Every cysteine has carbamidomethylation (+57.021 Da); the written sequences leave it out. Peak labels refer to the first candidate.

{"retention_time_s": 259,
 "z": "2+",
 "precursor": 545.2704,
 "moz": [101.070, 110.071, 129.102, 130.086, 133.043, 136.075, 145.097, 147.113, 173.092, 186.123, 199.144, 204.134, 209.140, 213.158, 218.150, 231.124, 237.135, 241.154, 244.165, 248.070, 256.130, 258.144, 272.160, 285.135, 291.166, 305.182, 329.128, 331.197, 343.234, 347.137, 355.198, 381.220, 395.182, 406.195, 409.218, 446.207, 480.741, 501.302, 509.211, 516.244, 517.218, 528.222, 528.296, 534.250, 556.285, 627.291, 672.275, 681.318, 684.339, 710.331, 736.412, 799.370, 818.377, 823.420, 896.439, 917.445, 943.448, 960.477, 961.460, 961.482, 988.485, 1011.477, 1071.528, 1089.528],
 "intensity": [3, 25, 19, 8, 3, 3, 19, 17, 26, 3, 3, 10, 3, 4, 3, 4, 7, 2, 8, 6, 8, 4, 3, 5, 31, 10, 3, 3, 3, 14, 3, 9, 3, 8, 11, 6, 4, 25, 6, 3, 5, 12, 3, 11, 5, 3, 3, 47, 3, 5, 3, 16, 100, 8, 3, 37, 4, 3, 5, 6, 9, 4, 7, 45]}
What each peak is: 147.113: y1 | 204.134: y2 | 291.166: y3 | 406.195: y4 | 534.250: y5 | 681.318: y6 | 818.377: y7 | 917.445: y8 | 988.485: y9 | 173.092: b2 | 272.160: b3 | 409.218: b4 | 556.285: b5 | 684.339: b6 | 799.370: b7 | 129.102: y1-H2O | 130.086: y1-NH3 | 186.123: y2-H2O | 516.244: y5-H2O | 517.218: y5-NH3 | 145.097: a2 | 244.165: a3 | 528.296: a5 | 1089.528: p | 209.140: VH-CO internal | 237.135: VH internal | 285.135: HF internal | 528.222: HFQD internal | 101.070: imm Q | 110.071: imm H
Peptide candidates:
1. TAVHFQDSGK (99%)
Chemical formula: C47H72N14O16
Monoisotopic mass: 1088.5251 Da
Precursor mass error: +1.1 ppm
Matched intensity: 73%
Backbone bonds with an ion: 9 of 9
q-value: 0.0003
Precursor neutral mass: 1088.526 Da
Order taken from the database: none

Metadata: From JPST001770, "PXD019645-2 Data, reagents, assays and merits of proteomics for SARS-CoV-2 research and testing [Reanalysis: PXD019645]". The digest was prepared with trypsin. The mass spectrometer used for acquisition was Orbitrap Fusion Lumos.